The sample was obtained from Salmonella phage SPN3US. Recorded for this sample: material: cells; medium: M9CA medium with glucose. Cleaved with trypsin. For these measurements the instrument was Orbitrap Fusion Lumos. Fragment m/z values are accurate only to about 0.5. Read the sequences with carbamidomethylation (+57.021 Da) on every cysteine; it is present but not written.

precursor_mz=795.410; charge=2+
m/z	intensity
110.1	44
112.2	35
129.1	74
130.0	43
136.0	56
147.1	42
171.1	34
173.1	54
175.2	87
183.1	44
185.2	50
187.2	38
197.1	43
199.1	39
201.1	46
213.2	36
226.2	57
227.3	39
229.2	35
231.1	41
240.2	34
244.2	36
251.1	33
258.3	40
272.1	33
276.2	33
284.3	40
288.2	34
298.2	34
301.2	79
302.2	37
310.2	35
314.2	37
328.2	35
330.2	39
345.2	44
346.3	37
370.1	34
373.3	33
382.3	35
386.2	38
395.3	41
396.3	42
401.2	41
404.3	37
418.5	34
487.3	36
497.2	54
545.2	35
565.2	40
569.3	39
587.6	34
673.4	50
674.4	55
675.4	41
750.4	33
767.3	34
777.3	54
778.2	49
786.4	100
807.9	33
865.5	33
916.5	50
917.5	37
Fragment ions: 136.0 [immonium Y], 175.2 [y1], 231.1 [b2], 345.2 [b3], 673.4 [y6], 786.4 [precursor-H2O^2+]
Peptide matches:
#1 VMNAPQLYIGQEAR (good)
Molecular formula: C69H112N20O21S; Calculated monoisotopic mass: 1588.8032 Da; Matched intensity: 14%; Cleavages seen: 4 of 13; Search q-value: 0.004; Measured neutral mass: 1588.805 Da